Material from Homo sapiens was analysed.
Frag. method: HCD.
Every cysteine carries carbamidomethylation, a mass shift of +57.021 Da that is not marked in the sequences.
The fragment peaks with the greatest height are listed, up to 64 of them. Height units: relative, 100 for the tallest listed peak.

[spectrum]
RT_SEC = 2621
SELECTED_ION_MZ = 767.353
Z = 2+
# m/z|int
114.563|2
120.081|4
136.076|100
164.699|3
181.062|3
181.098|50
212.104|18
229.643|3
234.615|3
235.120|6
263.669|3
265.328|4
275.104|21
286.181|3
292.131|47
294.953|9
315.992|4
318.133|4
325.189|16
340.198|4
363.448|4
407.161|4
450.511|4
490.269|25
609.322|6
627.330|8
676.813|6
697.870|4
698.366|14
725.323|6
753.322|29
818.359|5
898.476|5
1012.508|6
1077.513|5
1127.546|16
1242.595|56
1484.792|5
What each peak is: 490.269 = y4, 627.330 = y5 +H, 698.366 = y6 +A, 898.476 = y8 +SL, 1012.508 = y9 +N, 1127.546 = y10 +D, 1242.595 = y11 +D, 292.131 = b2 +YQ, 407.161 = b3 +D, 676.813 = y12-H2O++, 275.104 = b2-NH3, 212.104 = int(PN), 235.120 = int(HP), 325.189 = int(PNL), 120.081 = immonium F, 136.076 = immonium Y
Possible peptides:
1) YQDDNSLAHPNLF | almost certain
Formula: C68H96N18O23
From protein: Serine/Arginine-related protein 53 (RSRC1, Q96IZ7)
Residues: 294-306
Order not fixed by the main ion series: Y1-Q2, S6-L7, P10-F13